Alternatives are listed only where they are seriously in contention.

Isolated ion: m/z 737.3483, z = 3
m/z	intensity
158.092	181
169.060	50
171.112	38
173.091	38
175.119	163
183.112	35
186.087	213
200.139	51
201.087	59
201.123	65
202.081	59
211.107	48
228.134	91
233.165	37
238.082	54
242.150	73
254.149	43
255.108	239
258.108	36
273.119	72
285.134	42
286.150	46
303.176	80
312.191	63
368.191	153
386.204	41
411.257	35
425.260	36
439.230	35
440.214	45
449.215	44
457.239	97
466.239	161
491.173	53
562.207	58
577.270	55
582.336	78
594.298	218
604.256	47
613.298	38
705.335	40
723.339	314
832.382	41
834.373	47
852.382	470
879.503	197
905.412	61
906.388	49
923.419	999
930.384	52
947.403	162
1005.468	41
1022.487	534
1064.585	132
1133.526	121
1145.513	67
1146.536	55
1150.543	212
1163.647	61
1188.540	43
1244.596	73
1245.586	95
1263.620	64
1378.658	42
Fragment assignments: 158.09: a2 | 169.06: b2-NH3 | 171.11: internal-VA | 173.09: internal-AE-CO | 175.12: y1 | 183.11: internal-SL-H2O | 186.09: b2 | 200.14: internal-QV-CO | 201.09: internal-AE | 201.12: internal-SL | 202.08: internal-SN | 228.13: internal-QV | 242.15: internal-LQ | 255.11: b3-H2O | 258.11: internal-EQ | 273.12: b3 | 286.15: y2-NH3 | 303.18: y2 | 368.19: b4-H2O | 386.20: b4 | 439.23: b5-H2O | 440.21: b5-NH3 | 449.22: y3-NH3 | 457.24: b5 | 466.24: y3 | 577.27: y4-NH3 | 594.30: y4 | 613.30: b7-H2O | 705.34: y5-H2O | 723.34: y5 | 832.38: b9 | 834.37: y6-H2O | 852.38: y6 | 905.41: y7-H2O | 906.39: y7-NH3 | 923.42: y7 | 930.38: b10-NH3 | 947.40: b10 | 1005.47: y8-NH3 | 1022.49: y8 | 1133.53: y9-NH3 | 1150.54: y9 | 1188.54: b12 | 1263.62: y10 | 1378.66: y11
First choice: NASLASSNSDLQVAEEQYQR, probability 99%
Modifications: none
Matched intensity: 82%
Protein's organism: Canis lupus
Precursor neutral mass: 2209.023 Da
Likely interfering peptide: TPIVGQPSIPGGPVR, 2+, precursor 737.92. Ions: 312.19: b3 | 411.26: b4 | 582.34: y6 | 879.50: y9 | 1064.59: y11 | 1163.65: y12

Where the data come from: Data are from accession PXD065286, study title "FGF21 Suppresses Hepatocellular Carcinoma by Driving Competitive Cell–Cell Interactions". Species: Canis lupus familiaris. Experimental condition: strain: MDCK; material: cells; genotype: FLAG-tagged ASK1 stable expression with tetracycline-inducible Scrib shRNA; extract: biotin switch, anti-FLAG immunoprecipitation of ASK1, trypsin digest. The protease used was trypsin. Acquisition was done on Q Exactive.